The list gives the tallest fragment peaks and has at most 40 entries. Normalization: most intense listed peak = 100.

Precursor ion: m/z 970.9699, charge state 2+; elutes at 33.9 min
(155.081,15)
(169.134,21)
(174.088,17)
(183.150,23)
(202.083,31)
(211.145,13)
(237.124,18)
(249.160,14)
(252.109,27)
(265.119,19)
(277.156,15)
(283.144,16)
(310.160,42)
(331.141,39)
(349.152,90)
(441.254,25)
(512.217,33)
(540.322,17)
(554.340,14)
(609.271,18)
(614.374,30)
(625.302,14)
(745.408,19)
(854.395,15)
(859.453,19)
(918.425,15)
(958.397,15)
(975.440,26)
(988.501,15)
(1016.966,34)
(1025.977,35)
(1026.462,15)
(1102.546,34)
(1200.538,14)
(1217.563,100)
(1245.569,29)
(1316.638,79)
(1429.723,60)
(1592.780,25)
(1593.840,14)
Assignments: 614.374 [y3 +K[Biotin]IK], 745.408 [y4 +M], 859.453 [y5 +N], 988.501 [y6 +E], 1102.546 [y7 +N], 1217.563 [y8 +D], 1316.638 [y9 +V], 1429.723 [y10 +L], 1592.780 [y11 +Y], 202.083 [b2 +NS], 349.152 [b3 +F], 512.217 [b4 +Y], 625.302 [b5 +L], 1200.538 [y8-NH3], 331.141 [b3-H2O], 174.088 [a2], 249.160 [internal YL-CO], 277.156 [internal YL]
Peptide candidates:
1. NSFYLVDNENMK[Biotin]IK: moderate, 80%
2. NSFYLVDNENMKIK[Biotin]: very low, 5%
Localization is not certain.

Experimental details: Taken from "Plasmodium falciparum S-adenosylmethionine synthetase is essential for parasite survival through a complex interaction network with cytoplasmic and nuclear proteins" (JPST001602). Sample details: organism: Plasmodium falciparum; strain: NF54; extract: streptavidin pull-down of biotinylated proteins; method: nanoLC-MS/MS Orbitrap Exploris 480 DDA positive mode. The protein sample was treated with trypsin for digestion. Fragmentation method: HCD.